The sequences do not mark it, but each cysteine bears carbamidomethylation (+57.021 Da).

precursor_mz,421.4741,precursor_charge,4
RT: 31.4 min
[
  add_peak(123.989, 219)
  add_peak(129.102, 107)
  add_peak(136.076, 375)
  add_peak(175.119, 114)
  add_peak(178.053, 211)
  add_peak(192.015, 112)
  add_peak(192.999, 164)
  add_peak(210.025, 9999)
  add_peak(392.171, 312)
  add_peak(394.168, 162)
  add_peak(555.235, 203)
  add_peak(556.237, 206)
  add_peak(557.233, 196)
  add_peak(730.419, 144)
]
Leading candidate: AKFHITVGHETVMGR
Estimated probability: 0.60
Neutral mass: 1681.867 Da
Annotation: 175.12: y1

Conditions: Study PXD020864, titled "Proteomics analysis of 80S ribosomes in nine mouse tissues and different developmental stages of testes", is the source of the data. This one is from Mus musculus. Sample conditions: material: liver; time: adult; extract: 80S ribosome (monosome) proteins. The digesting enzyme was trypsin. The measurements used Orbitrap Fusion Lumos as the mass spectrometer and HCD for fragmentation.